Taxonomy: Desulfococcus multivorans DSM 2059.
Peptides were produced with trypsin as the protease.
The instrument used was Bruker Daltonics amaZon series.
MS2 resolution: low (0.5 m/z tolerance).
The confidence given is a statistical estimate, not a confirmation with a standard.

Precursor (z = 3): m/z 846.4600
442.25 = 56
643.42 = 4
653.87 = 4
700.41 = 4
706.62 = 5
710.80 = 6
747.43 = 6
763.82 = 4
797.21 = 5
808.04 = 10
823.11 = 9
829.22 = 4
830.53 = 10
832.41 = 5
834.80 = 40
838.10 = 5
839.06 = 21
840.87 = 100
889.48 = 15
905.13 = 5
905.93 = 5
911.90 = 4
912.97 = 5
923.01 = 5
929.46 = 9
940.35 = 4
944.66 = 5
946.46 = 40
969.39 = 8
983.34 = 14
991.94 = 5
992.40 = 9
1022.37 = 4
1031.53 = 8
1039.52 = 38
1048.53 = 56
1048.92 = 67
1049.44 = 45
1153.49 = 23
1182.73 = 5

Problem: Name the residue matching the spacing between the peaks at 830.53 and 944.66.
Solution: Here the gap is 114.13, a match for asparagine (N) with its residue mass of 114.04.

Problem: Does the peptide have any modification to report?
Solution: Yes, list carbamidomethylation on C6.

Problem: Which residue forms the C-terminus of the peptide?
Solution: R, arginine.

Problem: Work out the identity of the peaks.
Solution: y(4) 442.25; b(11)++ 653.87; y(8) 830.53; a(7) 832.41; precursor-H2O+++ 840.87; b(16)++ 905.13; a(8) 929.46; b(8)-NH3 940.35; y(9) 944.66; b(18)++ 992.40; y(10) 1031.53; b(19)-H2O++ 1039.52; b(19)++ 1048.92; b(21)++ 1153.49

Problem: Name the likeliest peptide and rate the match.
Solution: ELDDVC[Carbamidomethyl]KPHVILSSNTSSIPIGR, 99%

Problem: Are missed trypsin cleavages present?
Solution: Zero missed sites.

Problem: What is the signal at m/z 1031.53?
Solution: m/z: 1031.53 | Ion: y(10) | Description: the last 10 residues (SNTSSIPIGR), charge 1+